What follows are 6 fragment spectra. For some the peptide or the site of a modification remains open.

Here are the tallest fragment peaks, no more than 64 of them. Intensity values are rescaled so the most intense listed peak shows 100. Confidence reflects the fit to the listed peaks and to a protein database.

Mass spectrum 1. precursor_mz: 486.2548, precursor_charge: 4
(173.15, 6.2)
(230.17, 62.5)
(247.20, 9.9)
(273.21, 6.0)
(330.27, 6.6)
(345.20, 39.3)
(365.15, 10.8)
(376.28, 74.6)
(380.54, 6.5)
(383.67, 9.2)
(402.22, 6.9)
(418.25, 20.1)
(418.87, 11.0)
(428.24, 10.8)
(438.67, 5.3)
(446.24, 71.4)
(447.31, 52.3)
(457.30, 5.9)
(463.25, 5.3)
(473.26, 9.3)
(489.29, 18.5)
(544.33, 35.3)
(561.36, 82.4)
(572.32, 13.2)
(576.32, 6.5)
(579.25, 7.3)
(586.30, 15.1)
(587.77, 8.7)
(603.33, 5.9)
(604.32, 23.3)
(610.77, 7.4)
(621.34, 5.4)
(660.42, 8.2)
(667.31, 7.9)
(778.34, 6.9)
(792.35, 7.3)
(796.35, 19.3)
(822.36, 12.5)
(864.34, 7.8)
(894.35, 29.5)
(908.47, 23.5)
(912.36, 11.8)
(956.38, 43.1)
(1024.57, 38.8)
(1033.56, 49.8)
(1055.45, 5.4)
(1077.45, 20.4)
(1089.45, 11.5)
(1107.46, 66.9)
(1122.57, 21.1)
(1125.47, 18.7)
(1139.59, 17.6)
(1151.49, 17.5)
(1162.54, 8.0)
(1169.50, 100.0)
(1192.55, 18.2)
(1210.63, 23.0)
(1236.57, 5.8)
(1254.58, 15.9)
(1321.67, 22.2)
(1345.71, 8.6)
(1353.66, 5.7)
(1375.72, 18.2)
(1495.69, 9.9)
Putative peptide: [TMT6plex]-DTASQADVNLVNAK[TMT6plex] + a calcium ion in place of two protons (+37.947 Da) (site open)
Posterior probability: 90%
Matched peaks:
376.28: y1
447.31: y2
561.36: y3
660.42: y4
1139.59: y8
1210.63: y9
345.20: b1
446.24: b2
604.32: b4
956.38: b7
1055.45: b8
1169.50: b9
1495.69: b12
544.33: y3-NH3
1122.57: y8-NH3
1321.67: y10-NH3
428.24: b2-H2O
586.30: b4-H2O
1151.49: b9-H2O
418.25: a2
489.29: a3
576.32: a4
230.17: whole tag

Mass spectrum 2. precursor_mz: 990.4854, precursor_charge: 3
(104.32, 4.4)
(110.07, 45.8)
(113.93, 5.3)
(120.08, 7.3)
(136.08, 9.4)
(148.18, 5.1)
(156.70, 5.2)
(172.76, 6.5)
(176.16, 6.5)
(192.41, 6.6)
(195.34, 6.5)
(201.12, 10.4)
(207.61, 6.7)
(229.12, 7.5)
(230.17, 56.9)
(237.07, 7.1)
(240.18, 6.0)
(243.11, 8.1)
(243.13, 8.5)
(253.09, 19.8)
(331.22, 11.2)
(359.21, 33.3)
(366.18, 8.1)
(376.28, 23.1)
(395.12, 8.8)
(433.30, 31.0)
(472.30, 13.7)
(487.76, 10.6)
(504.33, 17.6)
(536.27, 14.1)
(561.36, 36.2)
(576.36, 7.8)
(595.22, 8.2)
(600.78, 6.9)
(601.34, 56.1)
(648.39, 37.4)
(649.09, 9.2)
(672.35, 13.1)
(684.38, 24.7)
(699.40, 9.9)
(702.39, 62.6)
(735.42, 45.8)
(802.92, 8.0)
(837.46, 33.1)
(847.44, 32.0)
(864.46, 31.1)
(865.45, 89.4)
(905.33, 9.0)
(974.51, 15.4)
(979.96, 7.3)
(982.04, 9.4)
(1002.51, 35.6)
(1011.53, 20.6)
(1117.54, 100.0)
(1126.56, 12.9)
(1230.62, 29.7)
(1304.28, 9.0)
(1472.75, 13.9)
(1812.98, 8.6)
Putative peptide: [TMT6plex]-EIETYHN[Deamidated]LLEGGQEDFESSGAGK[TMT6plex]
Posterior probability: 99%
Protein: Keratin, type I cytoskeletal 9 (KRT9, P35527)
Matched peaks:
376.28: y1
433.30: y2
504.33: y3
561.36: y4
648.39: y5
735.42: y6
864.46: y7
1011.53: y8
1126.56: y9
359.21: b1
472.30: b2
601.34: b3
702.39: b4
865.45: b5
1002.51: b6
1117.54: b7
1230.62: b8
672.35: b9^2
1472.75: b10
979.96: b15^2
684.38: b4-H2O
847.44: b5-H2O
331.22: a1
837.46: a5
974.51: a6
201.12: N[Deamidated]L-CO internal
229.12: N[Deamidated]L internal
243.11: GGQ internal
243.13: IE internal
253.09: HN[Deamidated] internal
366.18: HN[Deamidated]L internal
110.07: immonium H
120.08: immonium F
136.08: immonium Y
230.17: whole tag

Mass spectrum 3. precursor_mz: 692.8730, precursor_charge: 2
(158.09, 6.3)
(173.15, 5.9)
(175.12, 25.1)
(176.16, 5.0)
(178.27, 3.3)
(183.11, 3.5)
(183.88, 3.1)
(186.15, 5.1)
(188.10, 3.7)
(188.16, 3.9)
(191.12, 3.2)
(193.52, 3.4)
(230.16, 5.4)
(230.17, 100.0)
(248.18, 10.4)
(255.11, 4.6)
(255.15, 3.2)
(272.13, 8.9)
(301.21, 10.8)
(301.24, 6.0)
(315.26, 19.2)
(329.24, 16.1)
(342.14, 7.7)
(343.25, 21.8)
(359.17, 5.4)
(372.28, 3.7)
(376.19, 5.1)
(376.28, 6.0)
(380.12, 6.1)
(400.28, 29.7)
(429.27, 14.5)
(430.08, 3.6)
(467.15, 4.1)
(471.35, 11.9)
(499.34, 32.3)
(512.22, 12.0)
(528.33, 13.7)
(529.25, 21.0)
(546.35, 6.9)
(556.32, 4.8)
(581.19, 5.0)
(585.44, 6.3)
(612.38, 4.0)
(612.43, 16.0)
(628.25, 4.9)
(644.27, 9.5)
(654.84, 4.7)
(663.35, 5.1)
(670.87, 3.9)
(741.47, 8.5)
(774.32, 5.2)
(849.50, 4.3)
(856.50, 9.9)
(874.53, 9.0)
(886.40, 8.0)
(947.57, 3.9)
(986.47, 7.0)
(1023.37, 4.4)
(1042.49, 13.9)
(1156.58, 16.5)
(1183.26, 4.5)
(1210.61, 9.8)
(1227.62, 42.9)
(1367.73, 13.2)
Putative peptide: [TMT6plex]-LGVIEDH[Oxidation]SNR
Posterior probability: 90%
Matched peaks:
175.12: y1
376.19: y3
529.25: y4
644.27: y5
886.40: y7
1042.49: y9
343.25: b1
400.28: b2
499.34: b3
612.43: b4
741.47: b5
856.50: b6
158.09: y1-NH3
272.13: y2-NH3
359.17: y3-NH3
512.22: y4-NH3
315.26: a1
372.28: a2
471.35: a3
230.17: whole tag

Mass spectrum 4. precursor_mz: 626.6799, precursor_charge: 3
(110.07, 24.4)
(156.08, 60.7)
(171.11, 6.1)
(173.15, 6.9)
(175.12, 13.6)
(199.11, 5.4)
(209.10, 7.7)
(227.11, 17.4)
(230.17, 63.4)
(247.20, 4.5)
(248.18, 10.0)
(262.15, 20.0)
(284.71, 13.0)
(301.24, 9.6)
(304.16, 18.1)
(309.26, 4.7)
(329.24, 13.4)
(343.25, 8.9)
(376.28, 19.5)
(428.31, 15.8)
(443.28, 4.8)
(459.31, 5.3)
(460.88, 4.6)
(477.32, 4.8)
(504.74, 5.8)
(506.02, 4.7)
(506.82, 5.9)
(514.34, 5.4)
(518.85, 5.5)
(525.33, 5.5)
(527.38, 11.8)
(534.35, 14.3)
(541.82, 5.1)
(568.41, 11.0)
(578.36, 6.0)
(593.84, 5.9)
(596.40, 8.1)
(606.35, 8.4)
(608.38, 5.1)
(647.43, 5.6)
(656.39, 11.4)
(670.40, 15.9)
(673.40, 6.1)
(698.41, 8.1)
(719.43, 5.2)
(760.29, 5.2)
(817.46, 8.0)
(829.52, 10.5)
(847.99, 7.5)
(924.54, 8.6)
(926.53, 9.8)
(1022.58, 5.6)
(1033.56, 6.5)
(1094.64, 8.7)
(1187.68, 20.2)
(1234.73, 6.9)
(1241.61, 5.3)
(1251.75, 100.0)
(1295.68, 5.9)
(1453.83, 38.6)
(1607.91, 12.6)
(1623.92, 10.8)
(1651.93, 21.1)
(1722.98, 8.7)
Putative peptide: [TMT6plex]-VVVLESRPTENPTAH
Posterior probability: 99%
Specificity: one end was not made by the enzyme
Matched peaks:
156.08: y1
227.11: y2
329.24: b1
428.31: b2
527.38: b3
506.82: b7^2
670.40: b10^2
1453.83: b11
1651.93: b13
1722.98: b14
209.10: y2-H2O
817.46: b13-H2O^2
301.24: a1
1623.92: a13
110.07: immonium H
230.17: whole tag

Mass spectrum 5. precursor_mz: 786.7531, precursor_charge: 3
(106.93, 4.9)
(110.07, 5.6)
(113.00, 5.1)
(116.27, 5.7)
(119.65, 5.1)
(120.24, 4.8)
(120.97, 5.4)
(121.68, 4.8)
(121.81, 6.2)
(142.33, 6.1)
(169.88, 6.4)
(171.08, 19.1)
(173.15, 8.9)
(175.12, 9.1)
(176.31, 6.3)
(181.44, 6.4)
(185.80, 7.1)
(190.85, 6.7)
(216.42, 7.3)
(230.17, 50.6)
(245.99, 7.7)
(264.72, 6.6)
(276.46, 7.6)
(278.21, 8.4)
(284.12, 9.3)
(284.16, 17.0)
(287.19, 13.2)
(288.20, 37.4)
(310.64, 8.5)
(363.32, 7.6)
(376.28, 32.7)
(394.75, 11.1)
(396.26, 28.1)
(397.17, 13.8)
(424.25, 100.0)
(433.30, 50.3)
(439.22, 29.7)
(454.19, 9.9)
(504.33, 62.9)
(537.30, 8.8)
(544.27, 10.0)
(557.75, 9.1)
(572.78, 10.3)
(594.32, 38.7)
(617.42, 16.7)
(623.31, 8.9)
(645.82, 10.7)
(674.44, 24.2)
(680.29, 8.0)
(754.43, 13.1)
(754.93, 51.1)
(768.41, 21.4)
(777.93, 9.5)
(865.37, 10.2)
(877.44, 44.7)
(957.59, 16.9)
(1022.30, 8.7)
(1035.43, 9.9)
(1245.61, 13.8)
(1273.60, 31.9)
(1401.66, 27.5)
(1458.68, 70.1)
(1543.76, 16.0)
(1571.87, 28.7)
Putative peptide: [TMT6plex]-GHP[Oxidation]GP[Oxidation]P[Oxidation]GPP[Oxidation]GEQGLP[Oxidation]GLAGK[TMT6plex]
Posterior probability: 70%
Matched peaks:
376.28: y1
433.30: y2
504.33: y3
617.42: y4
674.44: y5
957.59: y8
287.19: b1
424.25: b2
537.30: b3
594.32: b4
877.44: b7
439.22: b7^2
544.27: b9^2
572.78: b10^2
1273.60: b11
1401.66: b12
1458.68: b13
396.26: a2
1245.61: a11
171.08: P[Oxidation]G internal
284.12: P[Oxidation]GP[Oxidation] internal
284.16: GLP[Oxidation] internal
397.17: P[Oxidation]GP[Oxidation]P[Oxidation] internal
454.19: P[Oxidation]GP[Oxidation]P[Oxidation]G internal
110.07: immonium H
230.17: whole tag

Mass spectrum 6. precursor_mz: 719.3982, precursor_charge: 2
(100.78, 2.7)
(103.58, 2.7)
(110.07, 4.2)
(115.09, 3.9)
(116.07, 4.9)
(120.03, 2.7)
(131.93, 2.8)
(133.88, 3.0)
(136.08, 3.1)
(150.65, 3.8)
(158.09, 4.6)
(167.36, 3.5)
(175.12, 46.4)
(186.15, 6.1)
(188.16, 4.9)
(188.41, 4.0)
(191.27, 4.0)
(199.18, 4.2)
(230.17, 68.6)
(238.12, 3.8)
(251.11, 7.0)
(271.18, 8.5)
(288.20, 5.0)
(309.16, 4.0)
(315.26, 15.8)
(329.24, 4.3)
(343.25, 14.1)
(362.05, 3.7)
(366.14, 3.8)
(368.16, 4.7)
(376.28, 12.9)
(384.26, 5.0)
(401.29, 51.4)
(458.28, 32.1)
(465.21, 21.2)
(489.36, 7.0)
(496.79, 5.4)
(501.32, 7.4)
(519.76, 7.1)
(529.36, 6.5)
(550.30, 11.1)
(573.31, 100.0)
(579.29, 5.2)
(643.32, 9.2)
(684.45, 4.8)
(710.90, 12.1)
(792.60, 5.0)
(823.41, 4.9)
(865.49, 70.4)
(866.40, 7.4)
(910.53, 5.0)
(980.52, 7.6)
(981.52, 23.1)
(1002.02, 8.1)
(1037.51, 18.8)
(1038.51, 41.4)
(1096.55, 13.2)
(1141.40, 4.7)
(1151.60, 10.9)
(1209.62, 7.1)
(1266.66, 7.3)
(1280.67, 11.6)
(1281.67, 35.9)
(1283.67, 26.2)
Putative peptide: [TMT6plex]-LDDPH[Oxidation]VDIIR
Posterior probability: 45%
Competing matches: [TMT6plex]-LDDP[Oxidation]HVDIIR 30%
These differ only in where the modification sits.
Matched peaks (top candidate):
175.12: y1
288.20: y2
401.29: y3
865.49: y7
980.52: y8
343.25: b1
458.28: b2
573.31: b3
823.41: b5
1037.51: b7
158.09: y1-NH3
271.18: y2-NH3
384.26: y3-NH3
315.26: a1
251.11: PH[Oxidation] internal
366.14: DPH[Oxidation] internal
368.16: H[Oxidation]VD internal
465.21: DPH[Oxidation]V internal
110.07: immonium H
230.17: whole tag

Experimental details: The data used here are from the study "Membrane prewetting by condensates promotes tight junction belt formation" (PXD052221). Biological source: Canis lupus familiaris. Enzyme: trypsin. MS used: Orbitrap Fusion Lumos.